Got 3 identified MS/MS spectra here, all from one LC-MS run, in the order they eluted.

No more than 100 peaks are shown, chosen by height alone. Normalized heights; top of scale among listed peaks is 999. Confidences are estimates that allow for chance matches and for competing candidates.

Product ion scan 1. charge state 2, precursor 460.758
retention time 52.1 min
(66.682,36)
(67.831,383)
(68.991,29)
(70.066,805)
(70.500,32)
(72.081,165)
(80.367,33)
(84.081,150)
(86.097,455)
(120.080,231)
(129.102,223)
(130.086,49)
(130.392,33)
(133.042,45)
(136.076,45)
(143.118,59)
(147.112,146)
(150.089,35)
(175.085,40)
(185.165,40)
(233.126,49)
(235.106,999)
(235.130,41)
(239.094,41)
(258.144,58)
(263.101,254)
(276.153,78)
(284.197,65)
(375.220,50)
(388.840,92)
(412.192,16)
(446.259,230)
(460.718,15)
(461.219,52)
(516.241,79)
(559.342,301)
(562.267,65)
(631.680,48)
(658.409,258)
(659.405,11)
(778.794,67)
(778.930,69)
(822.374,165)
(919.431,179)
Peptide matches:
1) DFVIAVEK | very strong, 99%
Modifications: none; Bonds covered: 6 of 7; Residues the ladder does not order: D1-F2
Fragment assignments: 72.08 imm. V, 84.08 imm. K-NH3, 86.10 imm. L/I, 120.08 imm. F, 129.10 y1-H2O, 130.09 y1-NH3, 147.11 y1, 235.11 a2, 258.14 y2-H2O, 263.10 b2, 276.15 y2, 284.20 int(VIA), 375.22 y3, 446.26 y4, 559.34 y5, 658.41 y6

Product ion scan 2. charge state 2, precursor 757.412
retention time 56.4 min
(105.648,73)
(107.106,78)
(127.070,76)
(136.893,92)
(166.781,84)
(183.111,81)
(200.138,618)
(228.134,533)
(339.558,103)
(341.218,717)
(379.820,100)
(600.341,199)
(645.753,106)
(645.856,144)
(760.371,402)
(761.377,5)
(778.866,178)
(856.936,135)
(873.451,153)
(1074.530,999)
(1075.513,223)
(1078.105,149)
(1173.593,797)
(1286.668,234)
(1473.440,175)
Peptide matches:
1) NILVNSIC[Carbamidomethyl]PVAASR | strong, 90%
Modifications: carbamidomethylation on C8; Bonds covered: 6 of 13; Residues the ladder does not order: N1-I2, N5-S6, P9-R14
Fragment assignments: 200.14 a2, 228.13 b2, 341.22 b3, 600.34 y6, 760.37 y7, 761.38 y7 M+1, 873.45 y8, 1074.53 y10, 1173.59 y11, 1286.67 y12

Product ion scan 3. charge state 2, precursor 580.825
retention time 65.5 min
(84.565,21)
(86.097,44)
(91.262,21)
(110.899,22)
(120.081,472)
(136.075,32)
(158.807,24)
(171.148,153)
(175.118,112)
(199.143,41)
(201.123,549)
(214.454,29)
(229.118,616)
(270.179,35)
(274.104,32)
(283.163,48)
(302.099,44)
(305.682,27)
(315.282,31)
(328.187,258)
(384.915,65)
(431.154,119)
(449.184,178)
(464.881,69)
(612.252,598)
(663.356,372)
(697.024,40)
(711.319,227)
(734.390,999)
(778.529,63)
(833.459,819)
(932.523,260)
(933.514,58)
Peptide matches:
1) DIVVAFNNLR | very strong, 99%
Modifications: none; Bonds covered: 5 of 9; Residues the ladder does not order: D1-I2, F6-L9
Fragment assignments: 86.10 imm. L/I, 120.08 imm. F, 171.15 int(VV-CO), 175.12 y1, 199.14 int(VV), 201.12 a2, 229.12 b2, 270.18 int(VVA), 328.19 b3, 663.36 y5, 734.39 y6, 833.46 y7, 932.52 y8

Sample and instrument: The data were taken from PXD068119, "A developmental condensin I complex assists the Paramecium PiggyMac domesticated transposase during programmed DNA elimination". The sample derives from Paramecium tetraurelia. The study asks how the Paramecium PiggyMac (Pgm) domesticated transposase and its PgmL partners are targeted during programmed DNA elimination. Proximity labelling proteomes of Pgm and PgmL4a revealed condensin I subunits, and immunoprecipitations of a developmental condensin tested its physical links to the cleavage machinery. The enzyme used for digestion was trypsin. Spectra from timsTOF Pro 2.